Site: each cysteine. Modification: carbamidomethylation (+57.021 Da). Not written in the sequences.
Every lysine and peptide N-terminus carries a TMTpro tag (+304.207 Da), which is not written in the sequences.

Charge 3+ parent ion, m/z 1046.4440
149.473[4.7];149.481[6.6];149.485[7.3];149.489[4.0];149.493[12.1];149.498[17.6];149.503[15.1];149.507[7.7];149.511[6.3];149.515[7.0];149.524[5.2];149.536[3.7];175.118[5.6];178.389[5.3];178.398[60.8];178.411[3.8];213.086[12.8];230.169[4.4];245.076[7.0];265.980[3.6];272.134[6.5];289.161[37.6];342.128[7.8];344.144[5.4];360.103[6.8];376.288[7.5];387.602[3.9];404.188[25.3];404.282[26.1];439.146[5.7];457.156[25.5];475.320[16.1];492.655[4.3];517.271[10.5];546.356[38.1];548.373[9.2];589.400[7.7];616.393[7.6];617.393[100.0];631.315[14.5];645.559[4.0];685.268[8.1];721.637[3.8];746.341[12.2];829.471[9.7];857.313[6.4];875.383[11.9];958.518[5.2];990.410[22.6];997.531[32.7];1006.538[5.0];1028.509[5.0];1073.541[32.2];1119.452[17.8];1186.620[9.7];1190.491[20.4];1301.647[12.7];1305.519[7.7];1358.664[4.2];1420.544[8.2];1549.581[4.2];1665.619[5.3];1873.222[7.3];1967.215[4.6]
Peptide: VAAAPDEDLDGDDEDDAEDEN[Deamidated]NIDNR 98%
Modified residues: deamidation on N21 | Molecular formula: C118[13C]7H190N32[15N]2O60 | Theoretical neutral mass: 3136.3037 Da | Share of listed intensity explained: 66% | Backbone bonds with an ion: 23 of 25 | Protein: EKC/KEOPS complex subunit GON7 (GON7, Q9BXV9) | Position in protein: 60-85 | Species: Homo sapiens | Neutral mass: 3136.310 Da | Order not fixed by the main ion series: P5-D6
Peak identities: 175.118 (y1), 213.086 (int PD), 245.076 (int DE), 272.134 (y2-NH3), 289.161 (y2), 342.128 (int PDE), 344.144 (int DLD), 360.103 (int DED), 376.288 (a1), 404.188 (y3), 404.282 (b1), 457.156 (int PDED), 475.320 (b2), 517.271 (y4), 546.356 (b3), 589.400 (a4), 617.393 (b4), 631.315 (y5), 685.268 (int PDEDLD), 746.341 (y6), 829.471 (b6), 875.383 (y7), 958.518 (b7), 990.410 (y8), 1073.541 (b8), 1119.452 (y9), 1186.620 (b9), 1190.491 (y10), 1301.647 (b10), 1305.519 (y11), 1358.664 (b11), 1420.544 (y12), 1549.581 (y13)

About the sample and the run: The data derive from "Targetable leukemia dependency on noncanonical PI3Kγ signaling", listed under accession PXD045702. Taxonomy: Homo sapiens. Sample details: extract: phosphopeptide enrichment (Fe-NTA). Digestion: trypsin. Data were collected with HCD fragmentation on Orbitrap Fusion Lumos.